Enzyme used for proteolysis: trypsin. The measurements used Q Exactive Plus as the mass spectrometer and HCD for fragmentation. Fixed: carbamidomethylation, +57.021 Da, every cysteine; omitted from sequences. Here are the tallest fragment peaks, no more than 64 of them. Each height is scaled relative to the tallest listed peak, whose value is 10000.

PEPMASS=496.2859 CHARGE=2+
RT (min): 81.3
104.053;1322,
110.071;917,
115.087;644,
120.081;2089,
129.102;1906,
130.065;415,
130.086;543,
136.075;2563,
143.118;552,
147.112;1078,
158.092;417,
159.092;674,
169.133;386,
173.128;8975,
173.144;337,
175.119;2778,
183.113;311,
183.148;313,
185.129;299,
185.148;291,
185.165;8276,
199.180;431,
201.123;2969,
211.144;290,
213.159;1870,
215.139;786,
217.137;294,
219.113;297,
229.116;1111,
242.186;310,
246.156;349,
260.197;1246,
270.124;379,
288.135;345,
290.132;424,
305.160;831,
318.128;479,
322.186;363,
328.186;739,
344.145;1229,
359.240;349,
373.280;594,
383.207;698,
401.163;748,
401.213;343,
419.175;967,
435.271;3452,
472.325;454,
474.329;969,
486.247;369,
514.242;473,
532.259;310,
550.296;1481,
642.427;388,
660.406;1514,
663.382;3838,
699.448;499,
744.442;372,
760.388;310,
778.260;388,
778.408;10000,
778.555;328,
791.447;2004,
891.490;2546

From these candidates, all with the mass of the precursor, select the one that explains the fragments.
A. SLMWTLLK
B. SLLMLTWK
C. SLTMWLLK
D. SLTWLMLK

The answer is SLMWTLLK, option A. b and y ions matched in the spectrum: 7 for A, 3 for B, 5 for C and 4 for D.

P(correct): 0.98
Peak identities:
104.05 Imm-M
129.10 y1-H2O
130.09 y1-NH3
147.11 y1
159.09 Imm-W
173.13 a2
183.11 b2-H2O
201.12 b2
242.19 y2-H2O
260.20 y2
373.28 y3
401.16 int MWT-H2O
419.18 int MWT
474.33 y4
532.26 int LMWT
660.41 y5
791.45 y6
Looks chimeric with: VLDLDLFR (2+, m/z 495.78): y1 175.12, b2 213.16, y2 322.19, b3 328.19, y3 435.27, y4 550.30, y5 663.38, y6 778.41, y7 891.49